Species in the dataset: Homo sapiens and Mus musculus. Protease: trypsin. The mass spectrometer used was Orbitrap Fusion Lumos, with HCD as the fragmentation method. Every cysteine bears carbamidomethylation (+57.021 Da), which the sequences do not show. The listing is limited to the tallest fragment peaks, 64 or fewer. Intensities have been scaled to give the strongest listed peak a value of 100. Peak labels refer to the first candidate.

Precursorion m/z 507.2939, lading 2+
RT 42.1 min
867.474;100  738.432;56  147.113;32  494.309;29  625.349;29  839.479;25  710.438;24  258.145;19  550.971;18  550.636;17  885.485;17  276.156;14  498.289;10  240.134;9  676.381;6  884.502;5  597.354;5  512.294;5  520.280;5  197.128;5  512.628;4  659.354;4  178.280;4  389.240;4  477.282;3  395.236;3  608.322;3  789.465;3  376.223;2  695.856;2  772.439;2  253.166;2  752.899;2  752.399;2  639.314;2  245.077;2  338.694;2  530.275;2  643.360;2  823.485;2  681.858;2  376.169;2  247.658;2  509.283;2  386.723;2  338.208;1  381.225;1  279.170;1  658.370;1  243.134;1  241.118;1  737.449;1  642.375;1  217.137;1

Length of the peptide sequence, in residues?
Number of residues: 8.

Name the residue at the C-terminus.
Lysine, i.e. K.

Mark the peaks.
147.113 y1, 276.156 y2, 389.240 y3, 520.280 y4, 676.381 y5, 338.694 y5++, 789.465 y6, 395.236 y6++, 338.208 b3, 494.309 b4, 247.658 b4++, 625.349 b5, 738.432 b6, 867.474 b7, 258.145 y2-H2O, 658.370 y5-H2O, 659.354 y5-NH3, 772.439 y6-NH3, 386.723 y6-NH3++, 477.282 b4-NH3, 608.322 b5-NH3, 197.128 a2, 597.354 a5, 710.438 a6, 839.479 a7, 498.289 parent-H2O++, 243.134 internal LE, 530.275 internal RMLE

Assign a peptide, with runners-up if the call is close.
[Gln->pyro-Glu]-QILRMLEK - 99%

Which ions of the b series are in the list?
b3, b4, b5, b6 and b7.

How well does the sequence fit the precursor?
The calculated m/z equals 507.2942; accordingly, the error equals -0.7 ppm.

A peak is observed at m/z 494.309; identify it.
The ion observed at m/z 494.309 is b4. It represents the first 4 residues (QILR), charge 1+.

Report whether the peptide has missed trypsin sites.
Missed cleavages: 1; C-terminal to R4.